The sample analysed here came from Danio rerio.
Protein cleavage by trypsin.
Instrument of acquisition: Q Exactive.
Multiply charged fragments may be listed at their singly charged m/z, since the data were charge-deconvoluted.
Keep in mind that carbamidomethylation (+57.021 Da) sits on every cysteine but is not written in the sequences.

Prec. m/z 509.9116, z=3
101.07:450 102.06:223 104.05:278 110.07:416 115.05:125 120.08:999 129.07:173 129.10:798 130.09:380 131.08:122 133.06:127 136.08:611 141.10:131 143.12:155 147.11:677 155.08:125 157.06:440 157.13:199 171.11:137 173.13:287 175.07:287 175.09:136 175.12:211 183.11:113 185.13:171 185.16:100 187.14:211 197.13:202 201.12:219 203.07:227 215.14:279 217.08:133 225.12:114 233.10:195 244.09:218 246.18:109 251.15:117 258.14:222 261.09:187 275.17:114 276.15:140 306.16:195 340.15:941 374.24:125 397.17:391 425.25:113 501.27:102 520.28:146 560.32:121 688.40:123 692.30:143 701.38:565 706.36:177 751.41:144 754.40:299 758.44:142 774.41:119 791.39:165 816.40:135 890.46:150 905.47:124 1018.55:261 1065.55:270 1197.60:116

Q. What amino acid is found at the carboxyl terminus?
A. Lysine (K)

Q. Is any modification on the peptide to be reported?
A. No, nothing to report.

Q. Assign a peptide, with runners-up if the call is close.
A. SDQDQSLGHWQVK (0.99)

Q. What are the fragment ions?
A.
- 129.10: y(1)-H2O
- 147.11: y(1)
- 101.07: imm. Q
- 110.07: imm. H
- 130.09: y(1)-NH3
- 754.40: y(6)
- 175.07: a(2)
- 1065.55: y(9)-NH3
- 203.07: b(2)
- 374.24: y(3)
- 560.32: y(4)
- 1197.60: y(10)
- 246.18: y(2)

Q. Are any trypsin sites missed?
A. There are none.

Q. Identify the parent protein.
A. Lamin A (lmna, B3DKC5), residues 476 to 488.